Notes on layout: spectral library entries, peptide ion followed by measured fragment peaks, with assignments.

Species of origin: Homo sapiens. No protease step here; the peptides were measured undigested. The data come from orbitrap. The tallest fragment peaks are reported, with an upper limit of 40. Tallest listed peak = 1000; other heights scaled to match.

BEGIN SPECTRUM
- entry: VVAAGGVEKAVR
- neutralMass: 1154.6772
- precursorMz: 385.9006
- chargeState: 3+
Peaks
84.082; 20 imm(K-NH3)
86.097; 97
104.054; 28
110.072; 19
115.087; 158 int AA-CO
129.103; 81
143.082; 122 int AA
143.118; 43 int VA-CO
171.114; 55 int VA
171.150; 509 a2
173.130; 17
175.119; 83 y1
186.088; 16 int AGG
199.144; 139 b2
211.977; 15
214.119; 19 int GGV
216.134; 19
218.478; 16
240.135; 16
257.125; 45 int AAGG
257.161; 30 y2-NH3
274.188; 20 y2
285.157; 18 int AGGV
292.680; 35 y5-H2O^2
328.198; 38 y3-NH3
345.226; 78 y3
362.241; 22
473.320; 132 y4
475.326; 44
584.350; 21 y5-H2O
602.363; 287 y5
701.432; 98 y6
758.453; 224 y7
815.474; 1000 y8
886.514; 692 y9
887.506; 21
922.513; 61
939.536; 34 y10-H2O
957.543; 698 y10
1056.612; 101 y11
END SPECTRUM
Conf.: 99%

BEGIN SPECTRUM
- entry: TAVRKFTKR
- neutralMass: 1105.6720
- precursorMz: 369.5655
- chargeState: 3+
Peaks
84.045; 47
84.081; 16 imm(K-NH3)
101.072; 46
120.081; 31 imm(F)
127.087; 21
129.102; 34
145.098; 208 a2
173.092; 61 b2
175.119; 121 y1
183.113; 16
184.074; 23
217.143; 95
276.169; 12 y4^2
303.214; 25 y2
308.123; 12
338.219; 22
343.212; 11 b6-H2O^2
354.889; 15
357.889; 29
384.272; 12 int VRK
404.262; 76 y3
431.258; 25
458.794; 17 y7-H2O^2
494.313; 14 y8-H2O^2
551.334; 33 y4
556.359; 24 b5
653.420; 51
679.419; 38 y5
750.473; 67
760.489; 44
831.513; 31
835.527; 62 y6
889.566; 12
899.556; 14
917.570; 107 y7-NH3
934.595; 873 y7
988.610; 97 y8-NH3
1005.632; 1000 y8
1088.667; 218
1106.678; 285 precursor
END SPECTRUM
Conf.: 99%

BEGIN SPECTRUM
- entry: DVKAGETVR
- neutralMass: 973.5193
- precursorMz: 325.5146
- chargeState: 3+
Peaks
70.066; 74
72.081; 400 imm(V)
74.061; 261 imm(T)
84.045; 176 imm(E-H2O)
84.082; 625 imm(K-NH3)
86.098; 67
88.040; 231 a1
102.056; 202 imm(E)
127.087; 140
129.103; 653
142.087; 100
145.098; 107
155.118; 64
169.098; 60
170.081; 52
173.129; 89
175.119; 472 y1
187.108; 1000 a2
215.103; 93 b2
257.161; 59 y2-NH3
266.150; 58
274.188; 418 y2
307.159; 66
314.698; 78
358.209; 169 y3-NH3
372.209; 82 y7-NH3^2
375.236; 642 y3
386.204; 124 int KAGE
471.256; 76 b5
486.269; 128 y4-H2O
504.278; 62 y4
543.289; 211 y5-H2O
561.300; 286 y5
614.326; 239 y6-H2O
632.337; 563 y6
725.397; 115
742.420; 391 y7-H2O
760.431; 487 y7
802.455; 222
873.489; 107
END SPECTRUM
Conf.: 99%